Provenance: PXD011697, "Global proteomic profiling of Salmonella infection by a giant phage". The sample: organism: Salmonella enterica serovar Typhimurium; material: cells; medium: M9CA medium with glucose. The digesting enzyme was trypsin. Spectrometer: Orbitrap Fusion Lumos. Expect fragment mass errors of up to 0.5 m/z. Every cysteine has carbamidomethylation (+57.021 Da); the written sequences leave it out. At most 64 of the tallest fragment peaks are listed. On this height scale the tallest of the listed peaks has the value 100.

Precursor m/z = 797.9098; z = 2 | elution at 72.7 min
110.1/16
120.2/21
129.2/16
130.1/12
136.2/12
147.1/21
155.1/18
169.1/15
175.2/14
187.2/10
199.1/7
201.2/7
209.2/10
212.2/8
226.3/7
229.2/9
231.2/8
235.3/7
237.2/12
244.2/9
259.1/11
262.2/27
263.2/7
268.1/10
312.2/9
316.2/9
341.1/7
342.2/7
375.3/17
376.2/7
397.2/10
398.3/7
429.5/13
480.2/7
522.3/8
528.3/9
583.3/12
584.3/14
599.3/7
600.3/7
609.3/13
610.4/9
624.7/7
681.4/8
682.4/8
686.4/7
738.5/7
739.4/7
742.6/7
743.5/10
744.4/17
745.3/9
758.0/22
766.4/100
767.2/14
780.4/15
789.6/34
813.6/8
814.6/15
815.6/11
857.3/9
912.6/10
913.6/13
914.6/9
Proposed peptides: {"(+26)-KGM(ox)ASGAVIESFLDK": "favoured"}
Neutral mass: 1593.805 Da
Explained peaks:
imm. F	120.2
y1-H2O	129.2
y1	147.1
b1	155.1
b2	212.2
y2	262.2
b3-H2O	341.1
b3-NH3	342.2
y3	375.3
y4	522.3
y11 2+	583.3
y5	609.3
y6	738.5
b8	744.4
b8 isotope	745.3
b9	857.3